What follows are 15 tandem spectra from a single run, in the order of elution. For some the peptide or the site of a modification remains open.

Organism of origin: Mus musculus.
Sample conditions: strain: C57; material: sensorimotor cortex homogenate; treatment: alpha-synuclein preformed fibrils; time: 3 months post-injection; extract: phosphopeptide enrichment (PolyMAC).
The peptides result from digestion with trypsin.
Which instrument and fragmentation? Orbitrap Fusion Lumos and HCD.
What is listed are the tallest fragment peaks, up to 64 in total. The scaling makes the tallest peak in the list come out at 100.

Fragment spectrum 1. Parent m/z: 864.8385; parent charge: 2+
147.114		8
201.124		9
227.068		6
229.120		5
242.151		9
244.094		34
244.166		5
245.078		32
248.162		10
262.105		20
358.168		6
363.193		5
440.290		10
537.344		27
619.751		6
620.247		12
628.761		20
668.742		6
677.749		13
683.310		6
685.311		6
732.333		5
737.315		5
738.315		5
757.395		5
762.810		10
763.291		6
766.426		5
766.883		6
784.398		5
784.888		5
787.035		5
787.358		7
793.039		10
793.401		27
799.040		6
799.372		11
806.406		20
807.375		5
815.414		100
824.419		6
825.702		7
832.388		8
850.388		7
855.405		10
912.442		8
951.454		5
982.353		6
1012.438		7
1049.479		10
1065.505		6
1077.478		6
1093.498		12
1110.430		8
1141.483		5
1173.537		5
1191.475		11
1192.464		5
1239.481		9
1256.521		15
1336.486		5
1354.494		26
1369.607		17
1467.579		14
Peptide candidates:
1. GTDDS(ph)PKNSQEDLQD (confidence 95%)
Matched peaks:
  262.105 y2
  1173.537 y10
  982.353 b9
  1110.430 b10
  1239.481 b11
  620.247 b11++
  1354.494 b12
  677.749 b12++
  1467.579 b13
  244.094 y2-H2O
  245.078 y2-NH3
  358.168 y3-NH3
  683.310 b7-H3PO4
  1012.438 b10-H3PO4
  1141.483 b11-H3PO4
  1256.521 b12-H3PO4
  1336.486 b12-H2O
  628.761 b12-H3PO4++
  668.742 b12-H2O++
  1369.607 b13-H3PO4
  685.311 b13-H3PO4++

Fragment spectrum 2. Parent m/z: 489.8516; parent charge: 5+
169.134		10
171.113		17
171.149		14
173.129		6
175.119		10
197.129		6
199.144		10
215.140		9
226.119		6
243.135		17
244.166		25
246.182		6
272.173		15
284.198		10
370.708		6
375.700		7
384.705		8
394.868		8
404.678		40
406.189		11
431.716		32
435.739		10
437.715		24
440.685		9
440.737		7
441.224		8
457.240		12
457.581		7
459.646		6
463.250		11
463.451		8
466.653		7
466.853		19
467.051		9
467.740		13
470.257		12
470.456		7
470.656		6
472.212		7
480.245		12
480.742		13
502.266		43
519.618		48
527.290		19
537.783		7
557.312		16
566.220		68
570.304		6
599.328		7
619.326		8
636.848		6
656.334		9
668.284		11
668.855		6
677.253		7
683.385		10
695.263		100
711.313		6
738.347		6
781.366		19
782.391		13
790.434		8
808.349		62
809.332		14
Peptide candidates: unidentified

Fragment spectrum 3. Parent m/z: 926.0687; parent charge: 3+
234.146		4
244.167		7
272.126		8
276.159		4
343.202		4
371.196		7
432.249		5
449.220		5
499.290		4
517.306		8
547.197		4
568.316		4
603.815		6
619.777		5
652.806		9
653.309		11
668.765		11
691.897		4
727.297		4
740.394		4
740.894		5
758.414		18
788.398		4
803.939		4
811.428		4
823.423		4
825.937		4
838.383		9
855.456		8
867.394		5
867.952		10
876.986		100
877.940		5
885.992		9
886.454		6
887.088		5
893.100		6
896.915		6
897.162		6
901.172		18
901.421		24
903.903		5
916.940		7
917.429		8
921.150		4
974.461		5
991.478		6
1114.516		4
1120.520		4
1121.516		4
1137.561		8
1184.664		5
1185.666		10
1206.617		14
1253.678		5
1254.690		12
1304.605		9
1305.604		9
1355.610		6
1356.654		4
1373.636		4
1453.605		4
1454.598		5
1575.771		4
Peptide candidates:
1. GAHAHSGPTSAGSS(ph)SVPSPGQPGS(ph)PSVSK as its M+1 isotope (confidence 15%)
2. GAHAHSGPTSAGS(ph)SSVPSPGQPGS(ph)PSVSK as its M+1 isotope (confidence 15%)
3. GAHAHSGPTSAGSSS(ph)VPSPGQPGS(ph)PSVSK as its M+1 isotope (confidence 5%)
4. GAHAHS(ph)GPTSAGSSSVPSPGQPGS(ph)PSVSK as its M+1 isotope (confidence 5%)
These differ only in where the modification sits.
Matched peaks for the leading candidate:
  234.146 y2
  517.306 y5
  838.383 y8
  1120.520 y11
  1304.605 y13
  652.806 y13++
  974.461 b11
  499.290 y5-H2O
  1206.617 y13-H3PO4
  603.815 y13-H3PO4++
  272.126 b6-H2O++
  1373.636 b16-H3PO4
  1453.605 b16-H2O
  653.309 y13++ iso1
  1121.516 y11 iso1
  1305.604 y13 iso1
  1454.598 b16-H2O iso1

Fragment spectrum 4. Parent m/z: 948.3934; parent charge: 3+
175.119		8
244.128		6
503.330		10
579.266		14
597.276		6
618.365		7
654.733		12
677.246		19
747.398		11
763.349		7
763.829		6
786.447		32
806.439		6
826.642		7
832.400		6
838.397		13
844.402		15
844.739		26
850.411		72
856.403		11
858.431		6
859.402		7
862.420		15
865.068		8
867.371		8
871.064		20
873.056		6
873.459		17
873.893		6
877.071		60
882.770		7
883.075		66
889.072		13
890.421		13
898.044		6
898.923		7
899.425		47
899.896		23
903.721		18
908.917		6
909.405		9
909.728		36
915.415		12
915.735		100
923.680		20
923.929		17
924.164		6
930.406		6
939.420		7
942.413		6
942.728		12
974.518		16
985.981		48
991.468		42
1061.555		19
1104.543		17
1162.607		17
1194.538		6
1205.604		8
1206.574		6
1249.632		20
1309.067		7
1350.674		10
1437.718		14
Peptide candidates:
1. GAS(ph)RS(ph)SS(ph)PGAGGGHSTSTSTSPATTLQR (confidence 35%)
2. GAS(ph)RSS(ph)S(ph)PGAGGGHSTSTSTSPATTLQR (confidence 20%)
3. GASRS(ph)S(ph)S(ph)PGAGGGHSTSTSTSPATTLQR (confidence 20%)
4. GAS(ph)RS(ph)S(ph)SPGAGGGHSTSTSTSPATTLQR (confidence 5%)
These differ only in where the modification sits.
Matched peaks for the leading candidate:
  175.119 y1
  618.365 y5
  786.447 y7
  974.518 y9
  1061.555 y10
  1162.607 y11
  1249.632 y12
  1350.674 y13
  1437.718 y14
  985.981 y21++
  1309.067 y26-H3PO4++
  654.733 b14-H3PO4++
  915.735 precursor-H3PO4+++

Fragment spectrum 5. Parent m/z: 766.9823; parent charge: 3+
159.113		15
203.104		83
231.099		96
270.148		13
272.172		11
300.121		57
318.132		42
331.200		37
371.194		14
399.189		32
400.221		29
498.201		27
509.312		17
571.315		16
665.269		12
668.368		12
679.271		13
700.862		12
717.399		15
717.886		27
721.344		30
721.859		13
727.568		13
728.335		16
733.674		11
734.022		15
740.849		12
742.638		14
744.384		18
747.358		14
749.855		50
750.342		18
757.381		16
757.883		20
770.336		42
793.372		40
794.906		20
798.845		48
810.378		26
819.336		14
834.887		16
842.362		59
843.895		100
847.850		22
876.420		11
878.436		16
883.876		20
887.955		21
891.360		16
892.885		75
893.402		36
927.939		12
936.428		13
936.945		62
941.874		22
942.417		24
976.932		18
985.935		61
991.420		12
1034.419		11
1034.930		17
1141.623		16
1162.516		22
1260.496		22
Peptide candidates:
1. TESVTSGPLS(ph)PEGS(ph)PSKS(ph)PSK (confidence 90%)
Matched peaks:
  331.200 y3
  498.201 y4
  810.378 y7
  1034.419 y9
  1260.496 y11
  819.336 y14++
  847.850 y15++
  891.360 y16++
  941.874 y17++
  991.420 y18++
  1034.930 y19++
  231.099 b2
  318.132 b3
  400.221 y4-H3PO4
  936.428 y9-H3PO4
  1162.516 y11-H3PO4
  665.269 y12-H3PO4++
  770.336 y14-H3PO4++
  798.845 y15-H3PO4++
  842.362 y16-H3PO4++
  892.885 y17-H3PO4++
  942.417 y18-H3PO4++
  985.935 y19-H3PO4++
  300.121 b3-H2O
  399.189 b4-H2O
  203.104 a2

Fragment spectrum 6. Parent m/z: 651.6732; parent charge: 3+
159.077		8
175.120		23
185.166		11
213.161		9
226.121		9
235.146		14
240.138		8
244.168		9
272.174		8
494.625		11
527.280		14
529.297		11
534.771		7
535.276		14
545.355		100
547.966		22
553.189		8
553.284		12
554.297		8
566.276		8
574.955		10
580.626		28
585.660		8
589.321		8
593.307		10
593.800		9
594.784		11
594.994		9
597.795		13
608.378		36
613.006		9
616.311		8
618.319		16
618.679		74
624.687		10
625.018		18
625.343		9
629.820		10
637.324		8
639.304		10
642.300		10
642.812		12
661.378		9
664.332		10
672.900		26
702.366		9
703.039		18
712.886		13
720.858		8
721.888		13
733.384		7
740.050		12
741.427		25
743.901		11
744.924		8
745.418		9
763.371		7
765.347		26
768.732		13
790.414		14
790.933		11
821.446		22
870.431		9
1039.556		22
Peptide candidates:
1. VLC(cam)HEGS(ph)PPAAVRPLLR as its M+1 isotope (confidence 90%)
Matched peaks:
  175.120 y1
  545.355 y10++
  721.888 y13++
  790.414 y14++
  527.280 y14+++
  870.431 y15++
  580.626 y15+++
  618.319 y16+++
  213.161 b2
  639.304 b5
  608.378 y12-H3PO4++
  672.900 y13-H3PO4++
  712.886 y13-H2O++
  741.427 y14-H3PO4++
  821.446 y15-H3PO4++
  765.347 b7-H3PO4
  185.166 a2
  618.679 precursor-H3PO4+++
  240.138 int. PAA

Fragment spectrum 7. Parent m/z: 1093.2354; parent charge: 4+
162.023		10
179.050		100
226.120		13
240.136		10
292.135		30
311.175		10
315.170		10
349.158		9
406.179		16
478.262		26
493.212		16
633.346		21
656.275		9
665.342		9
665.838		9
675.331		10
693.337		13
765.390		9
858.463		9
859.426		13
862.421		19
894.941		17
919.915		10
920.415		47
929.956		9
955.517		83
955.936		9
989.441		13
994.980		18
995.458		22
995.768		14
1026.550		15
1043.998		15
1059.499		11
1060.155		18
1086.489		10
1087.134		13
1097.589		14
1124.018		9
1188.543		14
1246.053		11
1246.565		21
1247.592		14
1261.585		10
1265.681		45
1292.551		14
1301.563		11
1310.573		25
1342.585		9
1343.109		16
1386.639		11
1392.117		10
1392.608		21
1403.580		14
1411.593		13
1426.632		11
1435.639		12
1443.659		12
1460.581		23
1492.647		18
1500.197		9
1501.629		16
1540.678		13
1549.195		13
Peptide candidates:
1. VKLDDDS(ph)EEDEESREC(cam)QESTSSVANPSPAAAPPSVAVEEK as its M+1 isotope (confidence 20%)
2. VKLDDDSEEDEESREC(cam)QES(ph)TSSVANPSPAAAPPSVAVEEK as its M+1 isotope (confidence 10%)
3. VKLDDDSEEDEESREC(cam)QESTSS(ph)VANPSPAAAPPSVAVEEK as its M+1 isotope (confidence 10%)
4. VKLDDDSEEDEESREC(cam)QESTS(ph)SVANPSPAAAPPSVAVEEK as its M+1 isotope (confidence 10%)
These differ only in where the modification sits.
Matched peaks for the leading candidate:
  858.463 y8
  955.517 y9
  478.262 y9++
  1026.550 y10
  1097.589 y11
  1265.681 y13
  633.346 y13++
  1460.581 b25++
  1411.593 b25-H3PO4++
  240.136 int. PAA
  311.175 int. PAAA

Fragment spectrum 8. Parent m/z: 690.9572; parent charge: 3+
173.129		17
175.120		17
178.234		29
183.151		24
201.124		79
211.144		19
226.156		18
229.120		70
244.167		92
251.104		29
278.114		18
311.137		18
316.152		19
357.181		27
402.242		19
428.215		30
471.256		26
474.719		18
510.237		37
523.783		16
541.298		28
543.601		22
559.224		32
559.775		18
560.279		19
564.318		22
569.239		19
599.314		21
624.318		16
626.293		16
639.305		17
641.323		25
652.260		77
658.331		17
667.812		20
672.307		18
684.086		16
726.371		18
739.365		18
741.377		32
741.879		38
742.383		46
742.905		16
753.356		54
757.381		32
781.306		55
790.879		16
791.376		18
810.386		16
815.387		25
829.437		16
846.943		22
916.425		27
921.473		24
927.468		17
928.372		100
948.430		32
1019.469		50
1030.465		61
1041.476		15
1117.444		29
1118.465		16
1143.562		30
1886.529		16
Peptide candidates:
1. VEQALSEVAS(ph)S(ph)LQS(ph)SAPK (confidence 90%)
Matched peaks:
  244.167 y2
  402.242 y4
  569.239 y5
  810.386 y7
  229.120 b2
  357.181 b3
  428.215 b4
  541.298 b5
  757.381 b7
  927.468 b9
  226.156 y2-H2O
  471.256 y5-H3PO4
  599.314 y6-H3PO4
  1117.444 y10-H3PO4
  559.224 y10-H3PO4++
  739.365 b7-H2O
  201.124 a2
  316.152 int. SEV

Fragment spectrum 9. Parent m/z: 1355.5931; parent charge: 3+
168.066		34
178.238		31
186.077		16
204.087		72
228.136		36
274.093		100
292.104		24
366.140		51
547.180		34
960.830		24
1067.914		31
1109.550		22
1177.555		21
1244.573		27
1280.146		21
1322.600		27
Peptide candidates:
1. LATS(ph)WPEYYIDRINAM(ox)AAMQNLYETEDEETDKR as its M+2 isotope (confidence 20%)
2. LAT(ph)SWPEYYIDRINAMAAM(ox)QNLYETEDEETDKR as its M+2 isotope (confidence 10%)
3. LAT(ph)SWPEYYIDRINAM(ox)AAMQNLYETEDEETDKR as its M+2 isotope (confidence 10%)
4. LATSWPEY(ph)YIDRINAM(ox)AAMQNLYETEDEETDKR as its M+2 isotope (confidence 5%)
These differ only in where the modification sits.
Matched peaks for the leading candidate:
  1244.573 y21++
  1322.600 y22++

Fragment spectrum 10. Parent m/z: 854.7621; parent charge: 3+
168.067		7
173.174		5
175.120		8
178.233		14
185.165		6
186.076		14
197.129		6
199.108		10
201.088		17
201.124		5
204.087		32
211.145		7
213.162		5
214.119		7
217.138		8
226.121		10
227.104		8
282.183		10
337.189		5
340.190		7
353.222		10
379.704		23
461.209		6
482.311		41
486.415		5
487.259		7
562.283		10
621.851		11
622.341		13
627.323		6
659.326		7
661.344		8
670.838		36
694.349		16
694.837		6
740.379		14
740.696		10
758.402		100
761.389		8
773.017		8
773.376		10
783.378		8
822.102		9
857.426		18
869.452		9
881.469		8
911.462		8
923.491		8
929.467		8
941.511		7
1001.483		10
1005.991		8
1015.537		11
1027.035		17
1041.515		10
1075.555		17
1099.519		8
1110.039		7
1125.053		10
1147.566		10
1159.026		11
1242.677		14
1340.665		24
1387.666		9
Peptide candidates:
1. AELPPPYTAIAS(ph)PGTSGIPVINC(cam)R as its M+1 isotope (confidence 75%)
2. AELPPPYTAIASPGT(ph)SGIPVINC(cam)R as its M+1 isotope (confidence 10%)
These differ only in where the modification sits.
Matched peaks for the leading candidate:
  175.120 y1
  562.283 y4
  661.344 y5
  758.402 y6
  379.704 y6++
  1015.537 y9
  201.088 b2
  869.452 b8
  627.323 y12-NH3++
  1027.035 y20-H3PO4++
  1075.555 y21-H3PO4++
  340.190 int. ELP

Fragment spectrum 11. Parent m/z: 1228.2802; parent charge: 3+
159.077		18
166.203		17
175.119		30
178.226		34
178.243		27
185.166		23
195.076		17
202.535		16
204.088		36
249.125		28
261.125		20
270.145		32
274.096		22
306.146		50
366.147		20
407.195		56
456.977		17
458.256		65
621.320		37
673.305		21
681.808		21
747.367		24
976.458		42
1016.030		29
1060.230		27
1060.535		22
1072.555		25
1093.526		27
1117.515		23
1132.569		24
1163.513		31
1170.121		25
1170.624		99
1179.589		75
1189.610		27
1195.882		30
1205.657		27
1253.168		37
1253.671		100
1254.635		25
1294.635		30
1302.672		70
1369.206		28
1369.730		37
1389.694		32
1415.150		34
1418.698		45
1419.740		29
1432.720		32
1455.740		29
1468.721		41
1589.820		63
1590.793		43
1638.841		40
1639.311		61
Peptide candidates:
1. SAFTPATAT(ph)GSSPSPVLGQGEKVEGLQAQ(deam)ALYPWR (confidence 40%)
2. SAFTPATAT(ph)GSSPSPVLGQGEKVEGLQ(deam)AQALYPWR (confidence 30%)
3. SAFTPATATGSSPS(ph)PVLGQGEKVEGLQAQALYPWR as its M+1 isotope (confidence 5%)
Matched peaks for the leading candidate:
  175.119 y1
  458.256 y3
  621.320 y4
  1432.720 y12
  1016.030 y18++
  1072.555 y19++
  1170.624 y21++
  1468.721 y27++
  159.077 b2
  306.146 b3
  407.195 b4
  747.367 b8
  1253.671 y23-H2O++
  1369.206 y26-H2O++
  1419.740 y27-H3PO4++
  1589.820 y31-H3PO4++
  1117.515 b23-NH3++
  270.145 int. TPA

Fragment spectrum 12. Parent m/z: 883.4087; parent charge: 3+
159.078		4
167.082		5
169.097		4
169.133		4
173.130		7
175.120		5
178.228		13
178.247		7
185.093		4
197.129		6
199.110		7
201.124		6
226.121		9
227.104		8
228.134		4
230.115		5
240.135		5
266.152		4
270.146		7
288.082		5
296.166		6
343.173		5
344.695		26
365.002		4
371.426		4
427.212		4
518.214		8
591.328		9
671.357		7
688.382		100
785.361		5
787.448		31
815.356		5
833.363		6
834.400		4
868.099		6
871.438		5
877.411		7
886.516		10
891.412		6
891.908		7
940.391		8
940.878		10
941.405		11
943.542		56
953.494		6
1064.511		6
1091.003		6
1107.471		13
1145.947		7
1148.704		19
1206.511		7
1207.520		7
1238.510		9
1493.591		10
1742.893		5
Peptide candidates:
1. ISDSDIS(ph)DYEVDDGIGVVPPVGYR as its M+1 isotope (confidence 70%)
2. ISDSDISDY(ph)EVDDGIGVVPPVGYR as its M+1 isotope (confidence 10%)
3. ISDS(ph)DISDYEVDDGIGVVPPVGYR as its M+1 isotope (confidence 5%)
These differ only in where the modification sits.
Matched peaks for the leading candidate:
  175.120 y1
  591.328 y5
  296.166 y5++
  688.382 y6
  344.695 y6++
  787.448 y7
  886.516 y8
  943.542 y9
  201.124 b2
  518.214 b5
  671.357 y6-NH3
  815.356 b8-H3PO4
  1206.511 b11-H3PO4
  1493.591 b14-H3PO4
  173.130 a2
  169.133 int. VP-CO
  197.129 int. VP
  228.134 int. GIG
  288.082 int. DDG
  1207.520 b11-H3PO4 iso1

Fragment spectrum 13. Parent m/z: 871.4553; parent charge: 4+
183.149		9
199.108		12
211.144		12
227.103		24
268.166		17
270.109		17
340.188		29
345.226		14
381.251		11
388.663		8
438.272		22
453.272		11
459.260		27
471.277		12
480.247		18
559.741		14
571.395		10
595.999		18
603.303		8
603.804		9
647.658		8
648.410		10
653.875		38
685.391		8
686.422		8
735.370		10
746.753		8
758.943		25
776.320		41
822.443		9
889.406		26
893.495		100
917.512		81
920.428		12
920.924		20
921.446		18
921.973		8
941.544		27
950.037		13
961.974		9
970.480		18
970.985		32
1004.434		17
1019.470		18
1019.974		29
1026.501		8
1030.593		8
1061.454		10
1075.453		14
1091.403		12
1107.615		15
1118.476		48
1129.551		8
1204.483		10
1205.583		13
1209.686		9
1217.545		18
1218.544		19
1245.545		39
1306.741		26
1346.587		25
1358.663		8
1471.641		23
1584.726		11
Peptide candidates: not identified

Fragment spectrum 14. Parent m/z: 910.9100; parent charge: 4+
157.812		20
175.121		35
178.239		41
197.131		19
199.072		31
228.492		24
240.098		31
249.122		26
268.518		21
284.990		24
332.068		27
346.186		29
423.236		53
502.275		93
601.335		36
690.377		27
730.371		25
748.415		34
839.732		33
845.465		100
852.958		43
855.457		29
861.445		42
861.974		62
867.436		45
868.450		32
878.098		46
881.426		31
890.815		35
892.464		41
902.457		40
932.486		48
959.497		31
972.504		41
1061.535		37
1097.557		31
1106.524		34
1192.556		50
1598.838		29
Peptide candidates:
1. ERPPFIDLETFNAGS(ph)DAGSDSEYESPFVGVGNR as its M+1 isotope (confidence 30%)
2. ERPPFIDLETFNAGSDAGS(ph)DSEYESPFVGVGNR as its M+1 isotope (confidence 25%)
3. ERPPFIDLETFNAGSDAGSDS(ph)EYESPFVGVGNR as its M+1 isotope (confidence 20%)
4. ERPPFIDLET(ph)FNAGSDAGSDSEYESPFVGVGNR as its M+1 isotope (confidence 5%)
These differ only in where the modification sits.
Matched peaks for the leading candidate:
  175.121 y1
  346.186 y3
  502.275 y5
  601.335 y6
  748.415 y7
  845.465 y8
  423.236 y8++
  932.486 y9
  1061.535 y10
  1097.557 b9
  730.371 b12++

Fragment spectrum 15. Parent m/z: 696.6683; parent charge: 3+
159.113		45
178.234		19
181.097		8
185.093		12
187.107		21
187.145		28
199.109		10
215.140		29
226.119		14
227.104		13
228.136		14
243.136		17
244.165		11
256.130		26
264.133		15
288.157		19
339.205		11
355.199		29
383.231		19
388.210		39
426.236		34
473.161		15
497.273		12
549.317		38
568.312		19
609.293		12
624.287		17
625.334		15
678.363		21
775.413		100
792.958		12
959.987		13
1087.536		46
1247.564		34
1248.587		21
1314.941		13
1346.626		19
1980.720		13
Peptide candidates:
1. SVTLLEVC(cam)GS(ph)WPEGFGLR as its M+1 isotope (confidence 90%)
Matched peaks:
  549.317 y5
  678.363 y6
  775.413 y7
  388.210 y7++
  187.107 b2
  288.157 b3
  1087.536 y10-H3PO4
  1247.564 y11-H3PO4
  624.287 y11-H3PO4++
  1346.626 y12-H3PO4
  383.231 b4-H2O
  159.113 a2
  187.145 int. TL-CO
  199.109 int. PE-CO
  215.140 int. TL
  227.104 int. PE
  243.136 int. LE